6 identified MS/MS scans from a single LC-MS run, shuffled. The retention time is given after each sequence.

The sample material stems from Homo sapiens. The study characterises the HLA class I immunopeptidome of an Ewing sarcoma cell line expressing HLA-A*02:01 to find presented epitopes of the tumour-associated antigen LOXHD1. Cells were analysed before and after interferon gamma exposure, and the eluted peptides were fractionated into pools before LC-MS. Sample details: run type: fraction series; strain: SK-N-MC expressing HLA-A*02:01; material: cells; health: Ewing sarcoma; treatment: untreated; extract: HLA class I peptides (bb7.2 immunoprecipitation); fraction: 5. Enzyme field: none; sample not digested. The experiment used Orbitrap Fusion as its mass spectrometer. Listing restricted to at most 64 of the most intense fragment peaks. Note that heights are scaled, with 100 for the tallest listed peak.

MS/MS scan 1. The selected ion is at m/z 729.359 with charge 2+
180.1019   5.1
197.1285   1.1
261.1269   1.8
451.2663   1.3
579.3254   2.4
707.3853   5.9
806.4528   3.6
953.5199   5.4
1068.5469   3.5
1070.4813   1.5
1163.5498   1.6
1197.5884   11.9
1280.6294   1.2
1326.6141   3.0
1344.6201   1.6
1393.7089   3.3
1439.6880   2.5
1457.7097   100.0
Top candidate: IM[Oxidation]EDFVQQRYL - secure, 99%
Fragment ions: 197.1285 (b2-CH4SO) | 261.1269 (b2) | 451.2663 (y3) | 579.3254 (y4) | 707.3853 (y5) | 806.4528 (y6) | 953.5199 (y7) | 1068.5469 (y8) | 1163.5498 (b9) | 1197.5884 (y9) | 1280.6294 (y10-CH4SO) | 1326.6141 (b10) | 1344.6201 (y10) | 1457.7097 (p)
RT (min): 66.3

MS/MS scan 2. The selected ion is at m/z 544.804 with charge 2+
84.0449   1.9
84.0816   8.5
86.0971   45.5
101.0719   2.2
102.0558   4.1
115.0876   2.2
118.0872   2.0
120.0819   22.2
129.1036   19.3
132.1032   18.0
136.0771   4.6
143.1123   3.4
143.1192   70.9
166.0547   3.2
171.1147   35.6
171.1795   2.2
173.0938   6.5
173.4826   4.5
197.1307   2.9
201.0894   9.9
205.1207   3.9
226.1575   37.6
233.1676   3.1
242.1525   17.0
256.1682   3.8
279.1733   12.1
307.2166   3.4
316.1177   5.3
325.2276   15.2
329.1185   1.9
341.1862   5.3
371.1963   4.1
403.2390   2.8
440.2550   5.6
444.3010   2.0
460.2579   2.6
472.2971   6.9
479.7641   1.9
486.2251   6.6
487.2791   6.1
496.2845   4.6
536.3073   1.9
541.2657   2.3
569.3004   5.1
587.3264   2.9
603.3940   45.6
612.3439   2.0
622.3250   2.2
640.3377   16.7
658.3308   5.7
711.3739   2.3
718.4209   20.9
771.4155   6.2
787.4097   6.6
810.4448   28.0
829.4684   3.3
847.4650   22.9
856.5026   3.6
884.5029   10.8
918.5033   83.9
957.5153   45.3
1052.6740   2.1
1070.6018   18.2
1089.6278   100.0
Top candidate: GIAEDPKVFL - secure, 99%
Fragment ions: 84.0449 (imm(E-H2O)) | 84.0816 (imm(K-NH3)) | 86.0971 (imm(L/I)) | 102.0558 (imm(E)) | 120.0819 (imm(F)) | 132.1032 (y1) | 143.1192 (a2) | 171.1147 (b2) | 173.0938 (int. AE-CO) | 201.0894 (int. AE) | 226.1575 (int. PK) | 242.1525 (b3) | 279.1733 (y2) | 316.1177 (int. AED) | 325.2276 (int. PKV) | 341.1862 (int. DPK) | 371.1963 (b4) | 440.2550 (int. DPKV) | 472.2971 (int. PKVF) | 486.2251 (b5) | 603.3940 (y5) | 711.3739 (b7) | 718.4209 (y6) | 810.4448 (b8) | 847.4650 (y7) | 918.5033 (y8) | 957.5153 (b9)
RT (min): 71.6

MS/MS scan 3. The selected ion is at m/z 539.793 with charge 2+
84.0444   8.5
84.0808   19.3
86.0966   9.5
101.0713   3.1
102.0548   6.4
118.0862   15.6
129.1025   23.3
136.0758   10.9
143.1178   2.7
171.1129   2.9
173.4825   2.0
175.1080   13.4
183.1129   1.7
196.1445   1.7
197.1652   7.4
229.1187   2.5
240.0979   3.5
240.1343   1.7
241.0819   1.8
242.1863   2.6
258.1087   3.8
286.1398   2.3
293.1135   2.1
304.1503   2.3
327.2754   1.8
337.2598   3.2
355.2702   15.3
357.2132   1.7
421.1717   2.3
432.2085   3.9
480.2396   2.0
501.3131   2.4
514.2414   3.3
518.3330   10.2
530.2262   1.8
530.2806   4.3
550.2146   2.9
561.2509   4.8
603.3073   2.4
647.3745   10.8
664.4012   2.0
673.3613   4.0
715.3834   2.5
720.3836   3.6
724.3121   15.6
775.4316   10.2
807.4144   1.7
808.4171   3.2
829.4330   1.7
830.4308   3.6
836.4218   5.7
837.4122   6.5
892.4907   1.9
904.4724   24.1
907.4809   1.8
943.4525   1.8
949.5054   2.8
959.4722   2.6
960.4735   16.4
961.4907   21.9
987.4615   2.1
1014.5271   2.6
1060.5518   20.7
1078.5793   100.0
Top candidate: KIIYEQEGV - secure, 99%
Fragment ions: 84.0444 (imm(E-H2O)) | 84.0808 (imm(K-NH3)) | 86.0966 (imm(L/I)) | 101.0713 (imm(Q)) | 102.0548 (imm(E)) | 118.0862 (y1) | 136.0758 (imm(Y)) | 175.1080 (y2) | 242.1863 (b2) | 286.1398 (y3-H2O) | 304.1503 (y3) | 327.2754 (a3) | 337.2598 (b3-H2O) | 355.2702 (b3) | 421.1717 (int. YEQ) | 432.2085 (y4) | 518.3330 (b4) | 550.2146 (int. YEQE) | 561.2509 (y5) | 647.3745 (b5) | 724.3121 (y6) | 775.4316 (b6) | 904.4724 (b7) | 961.4907 (b8) | 1078.5793 (p)
RT (min): 44.3

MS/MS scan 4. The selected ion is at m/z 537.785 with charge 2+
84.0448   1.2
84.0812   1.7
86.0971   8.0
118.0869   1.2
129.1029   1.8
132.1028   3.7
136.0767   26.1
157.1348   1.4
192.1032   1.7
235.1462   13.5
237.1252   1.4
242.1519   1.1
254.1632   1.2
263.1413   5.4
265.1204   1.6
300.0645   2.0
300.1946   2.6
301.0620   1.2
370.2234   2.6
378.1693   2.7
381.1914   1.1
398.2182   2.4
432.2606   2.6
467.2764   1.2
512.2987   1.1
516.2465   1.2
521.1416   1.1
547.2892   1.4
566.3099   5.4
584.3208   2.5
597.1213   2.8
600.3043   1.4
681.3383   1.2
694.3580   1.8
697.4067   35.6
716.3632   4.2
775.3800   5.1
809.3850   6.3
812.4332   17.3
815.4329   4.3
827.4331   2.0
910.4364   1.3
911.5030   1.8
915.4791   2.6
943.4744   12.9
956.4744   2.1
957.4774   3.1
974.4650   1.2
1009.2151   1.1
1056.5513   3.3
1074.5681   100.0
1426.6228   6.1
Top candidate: YVDPRGSPAL - secure, 99%
Fragment ions: 86.0971 (imm(L/I)) | 132.1028 (y1) | 136.0767 (imm(Y)) | 235.1462 (a2) | 254.1632 (int. PR) | 263.1413 (b2) | 300.1946 (y3) | 378.1693 (b3) | 398.2182 (int. PRGS) | 566.3099 (int. PRGSPA) | 697.4067 (y7) | 775.3800 (b7) | 812.4332 (y8) | 911.5030 (y9) | 915.4791 (a9) | 943.4744 (b9) | 1074.5681 (p)
RT (min): 45.5

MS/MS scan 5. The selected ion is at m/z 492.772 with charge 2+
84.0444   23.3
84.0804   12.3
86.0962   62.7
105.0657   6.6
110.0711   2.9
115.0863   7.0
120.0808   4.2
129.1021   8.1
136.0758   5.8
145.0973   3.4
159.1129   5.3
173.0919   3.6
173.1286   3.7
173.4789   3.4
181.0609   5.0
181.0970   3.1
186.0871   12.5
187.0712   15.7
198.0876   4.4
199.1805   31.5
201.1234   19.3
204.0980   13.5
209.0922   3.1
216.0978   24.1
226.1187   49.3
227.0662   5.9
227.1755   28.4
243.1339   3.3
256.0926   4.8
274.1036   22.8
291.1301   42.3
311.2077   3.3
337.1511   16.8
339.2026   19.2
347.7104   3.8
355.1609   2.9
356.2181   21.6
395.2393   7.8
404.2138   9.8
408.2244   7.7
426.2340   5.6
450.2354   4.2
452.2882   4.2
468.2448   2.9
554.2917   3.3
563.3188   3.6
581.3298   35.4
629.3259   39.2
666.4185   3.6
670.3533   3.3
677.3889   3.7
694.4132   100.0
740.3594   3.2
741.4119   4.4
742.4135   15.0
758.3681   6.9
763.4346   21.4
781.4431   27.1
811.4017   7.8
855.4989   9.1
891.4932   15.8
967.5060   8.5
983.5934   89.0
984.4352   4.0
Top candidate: LLEPQISQG - secure, 99%
Fragment ions: 84.0444 (imm(E-H2O)) | 86.0962 (imm(L/I)) | 173.1286 (int. IS-CO) | 186.0871 (y2-H2O) | 187.0712 (y2-NH3) | 198.0876 (int. SQ-H2O) | 199.1805 (a2) | 201.1234 (int. IS) | 204.0980 (y2) | 216.0978 (int. SQ) | 226.1187 (int. PQ) | 227.1755 (b2) | 243.1339 (int. LE) | 274.1036 (y3-NH3) | 291.1301 (y3) | 337.1511 (int. EPQ-H2O) | 339.2026 (int. PQI) | 355.1609 (int. EPQ) | 356.2181 (b3) | 404.2138 (y4) | 426.2340 (int. PQIS) | 468.2448 (int. LEPQ) | 554.2917 (int. PQISQ) | 563.3188 (b5-H2O) | 581.3298 (b5) | 629.3259 (y6) | 666.4185 (a6) | 677.3889 (b6-NH3) | 694.4132 (b6) | 740.3594 (y7-H2O) | 758.3681 (y7) | 763.4346 (b7-H2O) | 781.4431 (b7) | 891.4932 (b8-H2O)
RT (min): 58.2

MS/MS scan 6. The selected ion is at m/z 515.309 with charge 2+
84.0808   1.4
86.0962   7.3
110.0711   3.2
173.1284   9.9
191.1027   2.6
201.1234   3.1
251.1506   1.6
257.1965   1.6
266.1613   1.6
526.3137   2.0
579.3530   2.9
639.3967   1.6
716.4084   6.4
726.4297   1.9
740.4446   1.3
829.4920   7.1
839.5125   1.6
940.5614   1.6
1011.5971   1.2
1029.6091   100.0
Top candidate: SIIHKFLTA - secure, 99%
Fragment ions: 84.0808 (imm(K-NH3)) | 86.0962 (imm(L/I)) | 110.0711 (imm(H)) | 173.1284 (a2) | 191.1027 (y2) | 201.1234 (b2) | 526.3137 (int. IHKF) | 716.4084 (y6) | 726.4297 (b6) | 829.4920 (y7) | 839.5125 (b7) | 940.5614 (b8) | 1029.6091 (p)
RT (min): 60.3